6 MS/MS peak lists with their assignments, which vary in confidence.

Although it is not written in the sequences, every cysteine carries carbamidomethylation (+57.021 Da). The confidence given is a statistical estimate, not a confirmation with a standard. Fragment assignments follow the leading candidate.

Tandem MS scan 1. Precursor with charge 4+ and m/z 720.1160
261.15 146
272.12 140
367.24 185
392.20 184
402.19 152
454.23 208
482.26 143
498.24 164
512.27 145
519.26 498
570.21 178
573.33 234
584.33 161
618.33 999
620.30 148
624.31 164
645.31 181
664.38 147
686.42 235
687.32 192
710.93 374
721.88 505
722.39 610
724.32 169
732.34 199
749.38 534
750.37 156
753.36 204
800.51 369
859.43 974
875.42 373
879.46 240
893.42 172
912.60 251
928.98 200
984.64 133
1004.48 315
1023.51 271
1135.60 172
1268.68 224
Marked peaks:
620.30 y4
859.43 y7 +PAA
721.88 y13^2
519.26 b5
618.33 b6 +V
749.38 b7 +M
402.19 b4-18
732.34 b7-17
1004.48 b9-18
645.31 b12-17^2
272.12 internal-PSS
584.33 internal-PSSALK
Peptide call: NHPAVVMWSVANEPSSALKPAAYYFK
Posterior probability: 60%
Runners-up: none close

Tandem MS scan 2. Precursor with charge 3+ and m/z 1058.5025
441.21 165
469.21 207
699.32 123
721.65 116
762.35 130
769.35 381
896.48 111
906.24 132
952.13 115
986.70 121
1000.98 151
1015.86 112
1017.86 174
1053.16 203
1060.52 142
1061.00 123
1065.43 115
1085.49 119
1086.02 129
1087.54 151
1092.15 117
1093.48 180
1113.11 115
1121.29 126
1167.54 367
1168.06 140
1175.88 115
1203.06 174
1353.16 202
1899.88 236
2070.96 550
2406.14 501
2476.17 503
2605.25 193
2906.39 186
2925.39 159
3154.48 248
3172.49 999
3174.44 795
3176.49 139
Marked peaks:
1899.88 y17
1000.98 y18^2 +T
1086.02 y20^2 +VA
1167.54 y21^2 +Y
1203.06 y22^2 +A
2476.17 y23 +A
1353.16 y25^2 +TQ
469.21 b4
769.35 b7 +TQA
2906.39 y27-17
1085.49 b10-17
441.21 a4
Peptide call: SYAFTQAAYVATSDSTQSPYPSQHLEAPR
Posterior probability: 90%
Runners-up: none close
Backbone bonds with an ion: 7 of 28
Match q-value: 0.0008

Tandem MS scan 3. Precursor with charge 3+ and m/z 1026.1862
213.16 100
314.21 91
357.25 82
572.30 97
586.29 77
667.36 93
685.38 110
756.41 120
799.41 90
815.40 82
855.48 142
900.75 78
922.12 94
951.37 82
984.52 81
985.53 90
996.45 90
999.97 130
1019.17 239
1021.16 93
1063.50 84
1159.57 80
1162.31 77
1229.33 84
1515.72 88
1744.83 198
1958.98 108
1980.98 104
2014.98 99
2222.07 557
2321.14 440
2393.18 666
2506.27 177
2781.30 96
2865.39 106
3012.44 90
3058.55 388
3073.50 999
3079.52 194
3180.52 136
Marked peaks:
2222.07 y20
2321.14 y21 +V
213.16 b2 +VL
314.21 b3 +T
572.30 b5 +EE
685.38 b6 +I
756.41 b7 +A
855.48 b8 +V
984.52 b9 +E
667.36 b6-18
985.53 b9 isotope
Peptide call: VLTEEIAVENPYTEDNRPFSAEGLALAK
Posterior probability: 90%
Runners-up: none close
Backbone bonds with an ion: 7 of 27
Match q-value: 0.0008

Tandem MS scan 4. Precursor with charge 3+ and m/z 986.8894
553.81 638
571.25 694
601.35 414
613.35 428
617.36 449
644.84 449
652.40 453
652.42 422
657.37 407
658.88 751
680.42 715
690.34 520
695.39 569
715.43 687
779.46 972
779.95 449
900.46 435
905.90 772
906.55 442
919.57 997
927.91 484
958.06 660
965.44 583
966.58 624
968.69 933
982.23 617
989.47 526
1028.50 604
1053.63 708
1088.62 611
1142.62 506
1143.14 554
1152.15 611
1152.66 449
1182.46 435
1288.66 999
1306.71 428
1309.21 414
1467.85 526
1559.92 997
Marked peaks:
657.37 y6
900.46 y8 +NE
1028.50 y9 +Q
1288.66 y11 +FL
644.84 y11^2
553.81 b10^2
658.88 b12^2 +PL
715.43 b13^2 +I
779.46 b14^2 +Q
1088.62 b10-18
1142.62 b20-18^2
1143.14 b20-17^2
Peptide call: RPVDLVPLESPLIQIFLQNEGPQSLR
Posterior probability: 90%
Runners-up: none close
Backbone bonds with an ion: 8 of 25
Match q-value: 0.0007

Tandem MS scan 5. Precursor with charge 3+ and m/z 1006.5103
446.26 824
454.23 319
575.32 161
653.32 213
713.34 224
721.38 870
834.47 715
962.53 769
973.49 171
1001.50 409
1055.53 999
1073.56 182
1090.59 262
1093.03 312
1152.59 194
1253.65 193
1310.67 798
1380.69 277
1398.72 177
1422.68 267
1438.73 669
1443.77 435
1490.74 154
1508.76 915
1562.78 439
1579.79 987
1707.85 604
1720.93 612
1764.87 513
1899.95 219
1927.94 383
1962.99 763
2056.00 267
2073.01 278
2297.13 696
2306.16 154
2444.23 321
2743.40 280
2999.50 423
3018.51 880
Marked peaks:
446.26 y4
721.38 y6 +FQ
834.47 y7 +L
962.53 y8 +Q
1090.59 y9 +Q
1253.65 y10 +Y
1310.67 y11 +G
1438.73 y12 +Q
1962.99 y17
2306.16 y20 +PFV
1055.53 b9
1152.59 b10 +P
1380.69 b12 +LD
1508.76 b13 +Q
1579.79 b14 +A
1707.85 b15 +Q
1764.87 b16 +G
1927.94 b17 +Y
2056.00 b18 +Q
2297.13 b20 +QL
2444.23 b21 +F
1073.56 y9-17
973.49 y17-17^2
1490.74 b13-18
1562.78 b14-17
1899.95 a17
454.23 internal-PLDQ
653.32 internal-PLDQAQ
Peptide call: EFANIHPFVPLDQAQGYQQLFQGLEK
Posterior probability: 99%
Runners-up: none close
Backbone bonds with an ion: 14 of 25
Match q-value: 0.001

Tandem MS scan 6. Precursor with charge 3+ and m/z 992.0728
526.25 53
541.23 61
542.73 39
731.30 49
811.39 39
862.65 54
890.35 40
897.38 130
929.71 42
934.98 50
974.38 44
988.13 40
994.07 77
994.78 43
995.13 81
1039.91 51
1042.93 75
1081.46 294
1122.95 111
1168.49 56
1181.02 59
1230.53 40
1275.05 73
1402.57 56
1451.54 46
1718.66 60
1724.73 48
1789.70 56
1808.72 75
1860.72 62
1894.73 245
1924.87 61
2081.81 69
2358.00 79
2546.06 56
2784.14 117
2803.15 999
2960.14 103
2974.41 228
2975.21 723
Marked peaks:
526.25 y4
897.38 y8
1081.46 y10 +PS
541.23 y10^2
1168.49 y11 +S
731.30 b7
1451.54 b12
2784.14 y25-18
1718.66 b15-17
1789.70 b16-17
Peptide call: GDPCSTICCREDLNGASPSPGGCYDTK
Posterior probability: 60%
Runners-up: none close

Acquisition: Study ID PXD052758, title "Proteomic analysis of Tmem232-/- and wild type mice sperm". Sample source (organism): Mus musculus. Sperm lysed in 8 M urea with protease inhibitors, sonicated, BCA-quantified, trypsin-digested, TMT-labelled; UPLC coupled to timsTOF Pro; MaxQuant search against UniProt mouse. enzyme=trypsin. Data acquired on timsTOF Pro. Fragments with a clear isotope pattern were recalculated as singly charged ions.